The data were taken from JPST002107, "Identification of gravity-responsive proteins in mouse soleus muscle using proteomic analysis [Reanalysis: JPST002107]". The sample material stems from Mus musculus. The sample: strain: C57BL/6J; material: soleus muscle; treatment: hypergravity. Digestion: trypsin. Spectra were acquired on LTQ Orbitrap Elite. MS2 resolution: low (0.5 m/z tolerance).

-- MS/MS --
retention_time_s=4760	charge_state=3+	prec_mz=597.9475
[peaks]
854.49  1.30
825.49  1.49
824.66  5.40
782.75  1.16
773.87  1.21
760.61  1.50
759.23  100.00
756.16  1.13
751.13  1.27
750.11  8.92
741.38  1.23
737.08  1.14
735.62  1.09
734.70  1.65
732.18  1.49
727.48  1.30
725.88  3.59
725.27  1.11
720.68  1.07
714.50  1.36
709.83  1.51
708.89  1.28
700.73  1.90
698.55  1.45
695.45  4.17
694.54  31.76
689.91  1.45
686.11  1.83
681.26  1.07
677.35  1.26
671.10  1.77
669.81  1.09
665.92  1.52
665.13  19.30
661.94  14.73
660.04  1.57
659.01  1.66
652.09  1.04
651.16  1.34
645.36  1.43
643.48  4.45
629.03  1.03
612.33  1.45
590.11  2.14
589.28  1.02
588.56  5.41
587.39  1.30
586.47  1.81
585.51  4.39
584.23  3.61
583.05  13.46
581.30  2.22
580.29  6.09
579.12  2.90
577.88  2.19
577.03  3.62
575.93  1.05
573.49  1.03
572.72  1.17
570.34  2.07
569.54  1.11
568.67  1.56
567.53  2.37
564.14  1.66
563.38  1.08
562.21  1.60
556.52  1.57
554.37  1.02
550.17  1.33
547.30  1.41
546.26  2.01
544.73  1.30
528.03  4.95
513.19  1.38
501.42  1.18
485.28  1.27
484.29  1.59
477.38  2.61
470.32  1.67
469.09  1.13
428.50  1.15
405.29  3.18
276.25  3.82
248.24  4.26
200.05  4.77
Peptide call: [+57.0215]-SMEWFTVIEHYHR
Assignment confidence: 70%
Next best: SM[+57.0215]EWFTVIEHYHR, 10%
Too few site-determining ions to place the modification firmly.
Fragment annotation (best match): 477.38 is y7²⁺, 528.03 is y8²⁺, 694.54 is y10²⁺, 759.23 is y11²⁺, 824.66 is y12²⁺, 276.25 is b2, 405.29 is b3, 750.11 is y11-H2O²⁺, 248.24 is a2